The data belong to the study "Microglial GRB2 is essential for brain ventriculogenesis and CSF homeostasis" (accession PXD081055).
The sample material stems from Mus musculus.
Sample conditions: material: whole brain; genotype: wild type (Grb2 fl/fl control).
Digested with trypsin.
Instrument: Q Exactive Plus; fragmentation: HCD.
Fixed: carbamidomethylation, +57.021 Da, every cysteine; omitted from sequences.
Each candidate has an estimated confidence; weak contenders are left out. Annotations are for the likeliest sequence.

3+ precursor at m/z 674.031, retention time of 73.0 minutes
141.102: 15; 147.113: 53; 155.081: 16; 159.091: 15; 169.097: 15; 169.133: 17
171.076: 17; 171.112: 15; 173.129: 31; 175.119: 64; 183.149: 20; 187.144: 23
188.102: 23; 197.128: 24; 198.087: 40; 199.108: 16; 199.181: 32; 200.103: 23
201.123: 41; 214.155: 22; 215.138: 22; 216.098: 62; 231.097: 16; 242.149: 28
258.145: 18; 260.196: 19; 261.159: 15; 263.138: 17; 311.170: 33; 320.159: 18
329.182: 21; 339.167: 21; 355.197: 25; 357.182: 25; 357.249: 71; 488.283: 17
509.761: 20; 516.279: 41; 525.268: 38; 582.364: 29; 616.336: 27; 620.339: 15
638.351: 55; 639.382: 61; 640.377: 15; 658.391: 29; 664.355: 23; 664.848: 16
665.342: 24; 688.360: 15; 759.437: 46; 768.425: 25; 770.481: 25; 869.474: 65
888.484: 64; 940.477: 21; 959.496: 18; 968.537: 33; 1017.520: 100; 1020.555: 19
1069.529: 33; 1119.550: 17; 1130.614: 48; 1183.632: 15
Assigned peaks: y1 +K = 147.113, y2 +I = 260.196, y3 +P = 357.249, y6 +PGA = 582.364, y7 +G = 639.382, y8 +E = 768.425, y9 +T = 869.474, y10 +V = 968.537, y12 +SQ = 1183.632, b2 +PT = 199.108, b4 +SA = 357.182, b6 +PA = 525.268, b7 +I = 638.351, b4-H2O = 339.167, b7-H2O = 620.339, a2 = 171.112, a3 = 258.145, a4 = 329.182
Sequence: PTSAPAIAQSQVTEGPGAPIK (prob. 99%)
Mods: none
Calculated monoisotopic mass: 2019.0637 Da
Cleavages seen: 13 of 20
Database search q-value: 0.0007
Taxon: Mus musculus
Measured neutral mass: 2019.071 Da
Order not fixed by the main ion series: P1-T2, S3-A4, P5-A6, A8-Q9, S10-Q11, P16-A18